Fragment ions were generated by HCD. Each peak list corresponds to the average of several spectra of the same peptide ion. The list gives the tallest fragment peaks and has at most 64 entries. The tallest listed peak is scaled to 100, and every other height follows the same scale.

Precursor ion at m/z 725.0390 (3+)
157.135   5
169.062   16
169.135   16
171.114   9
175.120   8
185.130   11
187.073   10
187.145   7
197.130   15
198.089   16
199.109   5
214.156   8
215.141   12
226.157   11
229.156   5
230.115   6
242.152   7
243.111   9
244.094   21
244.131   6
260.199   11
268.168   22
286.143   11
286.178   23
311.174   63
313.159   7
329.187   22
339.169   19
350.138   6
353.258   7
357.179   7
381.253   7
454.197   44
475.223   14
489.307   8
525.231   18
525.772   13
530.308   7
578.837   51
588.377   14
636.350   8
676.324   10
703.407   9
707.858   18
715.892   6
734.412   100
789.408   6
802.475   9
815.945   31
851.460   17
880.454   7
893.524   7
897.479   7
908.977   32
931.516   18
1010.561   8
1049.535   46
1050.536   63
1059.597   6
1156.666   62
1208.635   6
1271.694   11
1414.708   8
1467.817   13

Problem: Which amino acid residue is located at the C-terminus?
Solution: Residue: lysine (K).

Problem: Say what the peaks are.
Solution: 169.062 b2-H2O+; 169.135 int PV-CO; 171.114 int GI; 187.073 b2+; 197.130 int PV; 214.156 int QL-CO; 226.157 int PK; 230.115 int TQ; 242.152 int QL; 244.094 b3+; 260.199 y2+; 286.143 int GID; 286.178 y5-NH3++; 329.187 a4+; 339.169 b4-H2O+; 350.138 int DAY; 357.179 b4+; 454.197 b5-H2O+; 475.223 int YPVD; 489.307 y4+; 525.231 b6-H2O+; 530.308 y9++; 578.837 y10++; 588.377 y5+; 636.350 y11++; 703.407 y6+; 734.412 y13++; 802.475 y7+; 815.945 y14++; 851.460 y15++; 908.977 y16++; 931.516 y8+; 1156.666 y10+; 1271.694 y11+; 1467.817 y13+

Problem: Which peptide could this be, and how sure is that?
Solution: EGGIDAYPVDPKEVDVTQLK
Certainty: near certain, 99%

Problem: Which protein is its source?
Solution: D-alanine--D-alanine ligase B (ddlB, P07862), residues 32 to 51.

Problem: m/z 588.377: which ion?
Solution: The peak at m/z 588.377 is the ion y5+, which here means the last 5 residues (VTQLK), charge 1+.